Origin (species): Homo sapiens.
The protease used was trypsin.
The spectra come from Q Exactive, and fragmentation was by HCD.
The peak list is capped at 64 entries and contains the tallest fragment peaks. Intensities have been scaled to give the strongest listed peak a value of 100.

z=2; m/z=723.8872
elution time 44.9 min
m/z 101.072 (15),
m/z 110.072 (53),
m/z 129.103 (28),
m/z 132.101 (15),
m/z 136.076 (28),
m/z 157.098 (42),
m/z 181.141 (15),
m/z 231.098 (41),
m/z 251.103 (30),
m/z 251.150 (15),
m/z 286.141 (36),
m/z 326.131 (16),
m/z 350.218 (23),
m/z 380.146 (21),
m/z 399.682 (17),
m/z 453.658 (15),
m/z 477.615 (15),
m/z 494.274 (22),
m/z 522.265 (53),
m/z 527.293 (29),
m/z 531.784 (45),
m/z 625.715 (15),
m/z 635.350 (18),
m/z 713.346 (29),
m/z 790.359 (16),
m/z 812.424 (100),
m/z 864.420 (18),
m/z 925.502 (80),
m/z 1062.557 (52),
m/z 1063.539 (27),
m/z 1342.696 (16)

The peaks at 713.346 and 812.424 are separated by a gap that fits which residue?
A difference of 99.078 is observed; it matches valine (V), residue mass 99.068.

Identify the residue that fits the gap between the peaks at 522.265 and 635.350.
The match is leucine or isoleucine (L/I): gap 113.085, residue mass 113.084.

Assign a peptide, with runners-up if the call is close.
1. GVEVHIVADATSSR[Label:13C(6)]	0.99

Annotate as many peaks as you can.
110.072 [imm(H)]; 129.103 [a2]; 157.098 [b2]; 181.141 [y1]; 251.150 [internal HI]; 286.141 [b3]; 350.218 [internal VHI]; 494.274 [a5]; 522.265 [b5]; 527.293 [y5]; 531.784 [y10++]; 635.350 [b6]; 713.346 [y7]; 812.424 [y8]; 925.502 [y9]; 1062.557 [y10]

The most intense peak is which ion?
m/z 812.424 is assigned as y8, that is, the last 8 residues (VADATSSR), charge 1+.

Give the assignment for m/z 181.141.
The annotation at m/z 181.141 is y1, which stands for the last residue (R), charge 1+.

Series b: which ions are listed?
b2, b3, b5 and b6.